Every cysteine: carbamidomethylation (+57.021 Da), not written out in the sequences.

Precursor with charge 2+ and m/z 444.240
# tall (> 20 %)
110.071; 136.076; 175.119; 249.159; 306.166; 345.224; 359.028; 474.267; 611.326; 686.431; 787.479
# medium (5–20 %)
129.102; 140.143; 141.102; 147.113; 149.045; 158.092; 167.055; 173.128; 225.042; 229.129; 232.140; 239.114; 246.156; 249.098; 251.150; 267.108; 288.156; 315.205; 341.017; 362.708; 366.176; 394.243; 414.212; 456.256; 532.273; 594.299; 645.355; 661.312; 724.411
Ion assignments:
y1 175.12
y2 246.16
y3 345.22
y4 474.27
y5 611.33
y5^2 306.17
y6 724.41
y6^2 362.71
b3 414.21
y1-NH3 158.09
y2-NH3 229.13
y4-H2O 456.26
y5-NH3 594.30
a2 249.16
internal HE-CO 239.11
internal HE-H2O 249.10
internal LH 251.15
internal HE 267.11
internal HEV 366.18
imm. H 110.07
imm. Y 136.08
Best match: YLHEVAR (confidence 0.99)
PTMs: none
Formula: C40H62N12O11
Matched intensity: 65%
Backbone bonds with an ion: 6 of 6
Measured neutral mass: 886.465 Da
Order not shown by the fragments: none

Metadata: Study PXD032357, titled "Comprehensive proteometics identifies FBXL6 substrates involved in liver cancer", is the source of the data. The sample comes from Mus musculus. Experimental condition: material: liver tissue; health: hepatocellular carcinoma. Cleaved with trypsin. Tandem mass spectra were obtained on Orbitrap Fusion by means of HCD fragmentation.